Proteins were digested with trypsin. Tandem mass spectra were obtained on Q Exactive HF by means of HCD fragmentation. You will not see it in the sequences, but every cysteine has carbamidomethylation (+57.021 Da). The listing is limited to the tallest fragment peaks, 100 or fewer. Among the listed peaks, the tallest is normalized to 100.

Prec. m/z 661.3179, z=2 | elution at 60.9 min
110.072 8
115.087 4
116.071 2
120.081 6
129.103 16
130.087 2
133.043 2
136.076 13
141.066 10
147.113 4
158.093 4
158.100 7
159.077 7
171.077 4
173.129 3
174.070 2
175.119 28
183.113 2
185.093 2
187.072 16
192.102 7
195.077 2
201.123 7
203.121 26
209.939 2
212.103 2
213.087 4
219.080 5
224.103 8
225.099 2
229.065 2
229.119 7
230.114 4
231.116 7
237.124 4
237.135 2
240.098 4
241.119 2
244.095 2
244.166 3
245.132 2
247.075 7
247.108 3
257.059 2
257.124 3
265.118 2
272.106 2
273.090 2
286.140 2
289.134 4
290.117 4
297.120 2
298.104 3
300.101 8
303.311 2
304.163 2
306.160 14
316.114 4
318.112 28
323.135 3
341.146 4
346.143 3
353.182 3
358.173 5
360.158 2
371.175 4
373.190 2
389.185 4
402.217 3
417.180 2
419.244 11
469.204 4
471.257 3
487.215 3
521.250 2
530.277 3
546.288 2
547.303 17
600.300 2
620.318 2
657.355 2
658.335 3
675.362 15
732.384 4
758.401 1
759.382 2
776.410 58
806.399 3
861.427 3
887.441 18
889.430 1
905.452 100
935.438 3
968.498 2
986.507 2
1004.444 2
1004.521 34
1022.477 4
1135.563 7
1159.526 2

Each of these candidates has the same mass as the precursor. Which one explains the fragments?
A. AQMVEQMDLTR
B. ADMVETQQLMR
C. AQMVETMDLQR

B

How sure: almost certain, 99%
Peak identities: y1-17 158.09, a2 159.08, y1 175.12, b2 187.07, int. VE-28 201.12, int. MV-28 203.12, int. TQ-18 212.10, int. DM-28 219.08, int. VE 229.12, int. TQ 230.11, int. MV 231.12, int. LM 245.13, int. DM 247.08, int. QQ 257.12, y2-17 289.13, a3 290.12, b3-18 300.10, y2 306.16, b3 318.11, int. DMV 346.14, int. TQQ 358.17, int. MVE 360.16, int. QLM 373.19, a4 389.19, y3-17 402.22, b4 417.18, y3 419.24, int. TQQL 471.26, int. ETQQ 487.22, y4-17 530.28, y4 547.30, y5-17 658.34, y5 675.36, y6-18 758.40, y6-17 759.38, y6 776.41, y7-18 887.44, y7 905.45, y8-18 986.51, y8 1004.52, y9 1135.56